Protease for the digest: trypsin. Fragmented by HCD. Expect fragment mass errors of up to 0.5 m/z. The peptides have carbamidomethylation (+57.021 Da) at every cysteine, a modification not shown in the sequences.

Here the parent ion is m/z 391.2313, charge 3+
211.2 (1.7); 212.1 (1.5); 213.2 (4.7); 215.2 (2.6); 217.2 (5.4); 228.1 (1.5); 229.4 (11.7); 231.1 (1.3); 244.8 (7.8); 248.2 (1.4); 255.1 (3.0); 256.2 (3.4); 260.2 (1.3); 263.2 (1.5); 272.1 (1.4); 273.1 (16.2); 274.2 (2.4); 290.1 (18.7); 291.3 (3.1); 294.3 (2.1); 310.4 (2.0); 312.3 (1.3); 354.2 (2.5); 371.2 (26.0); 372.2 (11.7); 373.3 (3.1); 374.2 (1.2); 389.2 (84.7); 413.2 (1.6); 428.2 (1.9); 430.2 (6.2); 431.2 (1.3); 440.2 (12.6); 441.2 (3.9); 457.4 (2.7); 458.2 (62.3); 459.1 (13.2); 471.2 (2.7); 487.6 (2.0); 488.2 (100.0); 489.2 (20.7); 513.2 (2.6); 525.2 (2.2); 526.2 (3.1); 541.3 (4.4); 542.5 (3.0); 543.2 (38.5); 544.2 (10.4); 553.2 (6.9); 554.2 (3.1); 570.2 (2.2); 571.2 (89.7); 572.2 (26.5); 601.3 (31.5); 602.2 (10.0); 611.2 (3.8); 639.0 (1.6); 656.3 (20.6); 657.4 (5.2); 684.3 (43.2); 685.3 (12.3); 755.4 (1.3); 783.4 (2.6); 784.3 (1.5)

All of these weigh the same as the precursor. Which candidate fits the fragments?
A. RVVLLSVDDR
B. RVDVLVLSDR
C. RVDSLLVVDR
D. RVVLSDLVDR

Candidate C.

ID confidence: confident, 99%
Matched peaks: 229.4 is b4^2+, 256.2 is b2, 273.1 is y2-NH3, 290.1 is y2, 354.2 is b3-NH3, 371.2 is b3, 389.2 is y3, 440.2 is b4-H2O, 458.2 is b4, 459.1 is b4 isotope, 471.2 is y4-NH3, 488.2 is y4, 489.2 is y4 isotope, 553.2 is b5-H2O, 571.2 is b5, 572.2 is b5 isotope, 601.3 is y5, 602.2 is y5 isotope, 684.3 is b6, 685.3 is b6 isotope, 783.4 is b7, 784.3 is b7 isotope